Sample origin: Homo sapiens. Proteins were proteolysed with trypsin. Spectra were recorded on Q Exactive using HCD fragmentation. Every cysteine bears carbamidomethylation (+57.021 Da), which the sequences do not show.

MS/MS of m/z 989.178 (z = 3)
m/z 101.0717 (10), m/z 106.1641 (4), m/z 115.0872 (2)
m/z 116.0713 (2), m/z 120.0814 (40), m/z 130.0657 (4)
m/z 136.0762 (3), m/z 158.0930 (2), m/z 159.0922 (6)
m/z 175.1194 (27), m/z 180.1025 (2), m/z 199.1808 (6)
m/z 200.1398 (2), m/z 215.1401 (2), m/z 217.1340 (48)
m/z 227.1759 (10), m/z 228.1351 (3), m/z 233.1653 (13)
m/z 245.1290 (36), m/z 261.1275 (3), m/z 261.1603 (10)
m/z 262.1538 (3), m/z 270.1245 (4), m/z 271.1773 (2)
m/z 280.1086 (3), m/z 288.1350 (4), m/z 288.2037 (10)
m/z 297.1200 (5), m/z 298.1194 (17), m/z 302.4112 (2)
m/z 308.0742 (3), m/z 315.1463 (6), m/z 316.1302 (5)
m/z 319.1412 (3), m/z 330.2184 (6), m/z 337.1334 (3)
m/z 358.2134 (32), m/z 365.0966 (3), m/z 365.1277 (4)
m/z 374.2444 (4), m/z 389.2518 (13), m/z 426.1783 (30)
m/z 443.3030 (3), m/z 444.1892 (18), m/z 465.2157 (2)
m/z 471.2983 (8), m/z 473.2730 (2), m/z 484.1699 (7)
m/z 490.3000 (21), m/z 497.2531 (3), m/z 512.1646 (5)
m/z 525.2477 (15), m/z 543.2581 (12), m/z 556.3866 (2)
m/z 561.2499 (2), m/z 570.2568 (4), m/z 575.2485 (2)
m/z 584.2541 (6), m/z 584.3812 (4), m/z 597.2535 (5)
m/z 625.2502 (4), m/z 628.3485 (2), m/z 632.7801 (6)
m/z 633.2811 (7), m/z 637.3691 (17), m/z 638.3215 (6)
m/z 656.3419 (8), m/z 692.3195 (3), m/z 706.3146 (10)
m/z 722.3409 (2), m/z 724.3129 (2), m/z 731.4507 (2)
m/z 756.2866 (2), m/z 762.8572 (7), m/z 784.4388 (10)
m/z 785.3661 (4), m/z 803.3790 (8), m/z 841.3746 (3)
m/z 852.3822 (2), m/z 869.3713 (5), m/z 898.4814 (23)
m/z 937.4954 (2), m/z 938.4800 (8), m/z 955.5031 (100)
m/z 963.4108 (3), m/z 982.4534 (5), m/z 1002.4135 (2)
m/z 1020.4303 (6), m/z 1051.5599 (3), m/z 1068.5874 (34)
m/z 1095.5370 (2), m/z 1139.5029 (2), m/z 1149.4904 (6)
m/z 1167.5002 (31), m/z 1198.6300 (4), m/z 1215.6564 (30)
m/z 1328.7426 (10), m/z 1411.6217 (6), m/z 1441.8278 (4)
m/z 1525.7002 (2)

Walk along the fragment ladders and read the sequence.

Precursor: m/z 989.178; charge: 3+; neutral mass: 2964.512 Da.

y ions: C-terminus first, starting mass water plus a proton (19.018):
y1 175.1194: +156.1016 = R
y2 288.2037: +113.0843 = L/I
y3 389.2518: +101.0481 = T
y4 490.3000: +101.0482 = T
y5 637.3691: +147.0691 = F
y6 784.4388: +147.0697 = F
y7 898.4814: +114.0426 = N
y8 955.5031: +57.0217 = G
y9 1068.5874: +113.0843 = L/I
y10 1215.6564: +147.0690 = F
y11 1328.7426: +113.0862 = L/I
y12 1441.8278: +113.0852 = L/I
What remains between the final y ion and the whole peptide (MH+)? 1523.69 = residues not identified by this step

b ladder from the N-terminus, baseline proton = 1.007:
b2 316.1302: +315.1229 = perhaps E + W (order unknown)
b3 444.1892: +128.0590 = Q
b4 543.2581: +99.0689 = V
b5 656.3419: +113.0838 = L/I
b6 803.3790: +147.0371 = M(+15.99)
b7 963.4108: +160.0318 = C(+57.02)
b8 1020.4303: +57.0195 = G
b9 1167.5002: +147.0699 = F
b11 1411.6217: +244.1215 = perhaps F + P, or L/I + M (order unknown)

Between the cleavages of b 1411.6217 and y 1441.8278, by the precursor mass: 113.08 = L/I

So far the sequence reads [315.1229 Da]QVLM[Oxidation]CGF[244.1215 Da]LLLFLGNFFTTLR, with masses in place of the unread parts. L is written for L/I.

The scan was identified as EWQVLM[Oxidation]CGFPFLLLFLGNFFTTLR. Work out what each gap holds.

Gap 315.1229 -> EW (315.122)
Gap 244.1215 -> PF (244.121)
Peptide mass: 2964.507 Da (calculated).

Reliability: secure
Labelled peaks: 175.1194 y1, 288.2037 y2, 389.2518 y3, 490.3000 y4, 637.3691 y5, 784.4388 y6, 898.4814 y7, 955.5031 y8, 1068.5874 y9, 1215.6564 y10, 1328.7426 y11, 1441.8278 y12, 316.1302 b2, 444.1892 b3, 543.2581 b4, 656.3419 b5, 803.3790 b6, 963.4108 b7, 1020.4303 b8, 1167.5002 b9, 1411.6217 b11, 158.0930 y1-NH3, 271.1773 y2-NH3, 473.2730 y4-NH3, 937.4954 y8-H2O, 938.4800 y8-NH3, 1051.5599 y9-NH3, 1198.6300 y10-NH3, 298.1194 b2-H2O, 426.1783 b3-H2O, 525.2477 b4-H2O, 785.3661 b6-H2O, 1002.4135 b8-H2O, 1149.4904 b9-H2O, 288.1350 a2, 628.3485 a5, 1139.5029 a9, 199.1808 internal LL-CO, 200.1398 internal QV-CO, 215.1401 internal TL, 217.1340 internal FP-CO, 227.1759 internal LL, 228.1351 internal QV, 233.1653 internal FL-CO, 245.1290 internal FP, 261.1275 internal LM[Oxidation], 261.1603 internal FL, 308.0742 internal M[Oxidation]C, 315.1463 internal WQ, 319.1412 internal GNF, 358.2134 internal PFL, 365.0966 internal M[Oxidation]CG, 365.1277 internal CGF, 374.2444 internal FLL, 471.2983 internal PFLL, 512.1646 internal M[Oxidation]CGF, 584.3812 internal PFLLL, 731.4507 internal PFLLLF, 101.0717 Q immonium, 120.0814 F immonium, 159.0922 W immonium